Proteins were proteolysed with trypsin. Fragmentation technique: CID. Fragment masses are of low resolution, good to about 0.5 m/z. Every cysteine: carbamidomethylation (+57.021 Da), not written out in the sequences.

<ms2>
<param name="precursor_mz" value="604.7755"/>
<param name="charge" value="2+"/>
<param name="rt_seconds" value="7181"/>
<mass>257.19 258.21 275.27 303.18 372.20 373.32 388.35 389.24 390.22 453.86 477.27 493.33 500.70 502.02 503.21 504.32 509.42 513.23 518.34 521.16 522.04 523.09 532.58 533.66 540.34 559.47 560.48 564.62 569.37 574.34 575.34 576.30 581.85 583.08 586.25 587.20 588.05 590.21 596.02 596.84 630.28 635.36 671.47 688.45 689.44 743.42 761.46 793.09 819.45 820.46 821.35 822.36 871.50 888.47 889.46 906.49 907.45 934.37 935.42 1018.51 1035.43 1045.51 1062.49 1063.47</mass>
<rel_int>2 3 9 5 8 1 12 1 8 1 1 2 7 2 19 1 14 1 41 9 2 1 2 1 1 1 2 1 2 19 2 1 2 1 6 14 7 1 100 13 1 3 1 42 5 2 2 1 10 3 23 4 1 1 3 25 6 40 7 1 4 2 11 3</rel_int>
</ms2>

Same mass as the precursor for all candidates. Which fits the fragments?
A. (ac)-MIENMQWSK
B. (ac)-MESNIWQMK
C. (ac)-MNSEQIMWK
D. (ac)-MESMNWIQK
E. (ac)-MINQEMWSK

It's D: (ac)-MESMNWIQK. Matched b and y ions per candidate: 4 for A, 9 for B, 4 for C, 16 for D and 3 for E.

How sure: 99%
Labelled peaks:
mz,ion
258.21,y2-NH3
275.27,y2
303.18,b2
372.20,b3-H2O
373.32,b3-H2O 13C
388.35,y3
389.24,y3 13C
390.22,b3
503.21,b4-H2O
504.32,b4-H2O 13C
509.42,y8-H2O^2
518.34,y8^2
521.16,b4
522.04,b4 13C
574.34,y4
575.34,y4 13C
596.02,p-H2O^2
635.36,b5
688.45,y5
689.44,y5 13C
819.45,y6
820.46,y6 13C
821.35,b6
822.36,b6 13C
889.46,y7-NH3
906.49,y7
907.45,y7 13C
934.37,b7
935.42,b7 13C
1035.43,y8
1062.49,b8
1063.47,b8 13C